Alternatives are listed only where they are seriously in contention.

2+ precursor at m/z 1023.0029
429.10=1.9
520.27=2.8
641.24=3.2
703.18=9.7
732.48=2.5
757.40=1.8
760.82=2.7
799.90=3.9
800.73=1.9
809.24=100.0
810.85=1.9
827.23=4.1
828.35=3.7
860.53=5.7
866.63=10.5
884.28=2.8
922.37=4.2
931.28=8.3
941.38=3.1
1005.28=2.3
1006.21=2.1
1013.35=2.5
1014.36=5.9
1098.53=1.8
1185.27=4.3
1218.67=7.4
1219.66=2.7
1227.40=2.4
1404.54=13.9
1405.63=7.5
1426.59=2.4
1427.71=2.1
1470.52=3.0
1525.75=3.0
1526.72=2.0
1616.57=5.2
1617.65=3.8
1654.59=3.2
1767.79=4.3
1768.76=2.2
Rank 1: ALEDPDGEWGDKIVELMK - 99%
Modified residues: none; Theoretical neutral mass: 2043.9823 Da; Explained intensity: 85%; Source protein: Elongation factor Tu (tuf, A0A2A5TGZ6); Position in protein: 179-196; Taxon: Eubacterium maltosivorans; Residues the ladder does not order: A1-L2, P5-D6, G7-E8, G10-D11, M17-K18
Annotation: 520.27 is y_4, 732.48 is y_6, 860.53 is y_7, 1218.67 is y_10, 1404.54 is y_12, 703.18 is y_12++, 1616.57 is y_14, 866.63 is y_15++, 931.28 is y_16++, 429.10 is b_4, 641.24 is b_6, 827.23 is b_8, 1013.35 is b_9, 1185.27 is b_11, 1426.59 is b_13, 1525.75 is b_14, 1654.59 is b_15, 1767.79 is b_16, 799.90 is y_14-H2O++, 809.24 is b_8-H2O or y_14++, 1219.66 is y_10 13C, 1405.63 is y_12 13C, 1427.71 is b_13 13C, 1526.72 is b_14 13C, 1617.65 is y_14 13C, 1768.76 is b_16 13C

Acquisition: Sample source (organism): Eubacterium maltosivorans. Sample conditions: material: cells; time: late exponential phase. Digestion enzyme: trypsin. Instrument and fragmentation method: LTQ Orbitrap, CID. MS2 resolution: low (0.5 m/z tolerance).